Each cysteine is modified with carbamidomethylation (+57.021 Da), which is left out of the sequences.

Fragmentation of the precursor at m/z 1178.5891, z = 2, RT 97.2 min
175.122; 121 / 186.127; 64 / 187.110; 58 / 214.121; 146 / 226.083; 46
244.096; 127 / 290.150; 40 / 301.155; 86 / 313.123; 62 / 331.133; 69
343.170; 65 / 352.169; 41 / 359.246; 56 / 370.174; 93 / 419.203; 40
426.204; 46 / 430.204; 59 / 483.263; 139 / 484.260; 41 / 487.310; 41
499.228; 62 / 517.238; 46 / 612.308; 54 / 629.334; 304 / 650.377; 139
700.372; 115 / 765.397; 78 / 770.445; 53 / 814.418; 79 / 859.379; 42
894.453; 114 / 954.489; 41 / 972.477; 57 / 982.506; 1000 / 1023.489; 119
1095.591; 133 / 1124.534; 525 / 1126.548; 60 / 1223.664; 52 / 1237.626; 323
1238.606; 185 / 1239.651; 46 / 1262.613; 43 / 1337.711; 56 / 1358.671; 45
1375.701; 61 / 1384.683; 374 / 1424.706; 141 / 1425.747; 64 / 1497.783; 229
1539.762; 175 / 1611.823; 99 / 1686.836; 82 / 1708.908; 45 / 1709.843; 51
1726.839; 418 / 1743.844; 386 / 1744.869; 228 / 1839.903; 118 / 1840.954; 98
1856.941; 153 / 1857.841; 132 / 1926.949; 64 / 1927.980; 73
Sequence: SVNESLN[+0.9840]NLFITEEDYQALR [95%]
Mods: deamidation on N7
Molecular formula: C102H158N26O38
Theoretical neutral mass: 2355.1230 Da
Error: +17.2 ppm
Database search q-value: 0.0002
From protein: Clathrin heavy chain 1 (CLTC, Q00610)
Organism: Homo sapiens
Order not shown by the fragments: S1-V2, A18-L19
Annotation: 175.12 y1, 187.11 b2, 301.16 b3, 359.25 y3, 430.20 b4, 487.31 y4, 499.23 b5-H2O, 517.24 b5, 612.31 b6-H2O, 650.38 y5, 765.40 y6, 859.38 b8, 894.45 y7, 972.48 b9, 1023.49 y8, 1124.53 y9, 1126.55 y19-NH3²⁺, 1237.63 y10, 1384.68 y11, 1497.78 y12, 1611.82 y13, 1709.84 y14-NH3, 1726.84 y14, 1839.90 y15, 1926.95 y16

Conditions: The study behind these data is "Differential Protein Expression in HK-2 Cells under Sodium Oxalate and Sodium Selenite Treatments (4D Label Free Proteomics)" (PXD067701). This sample is of Homo sapiens origin. Conditions of this sample: strain: HK-2; material: cells; treatment: sodium oxalate. The sample was digested using trypsin. Acquisition details: instrument Q Exactive, fragmentation HCD.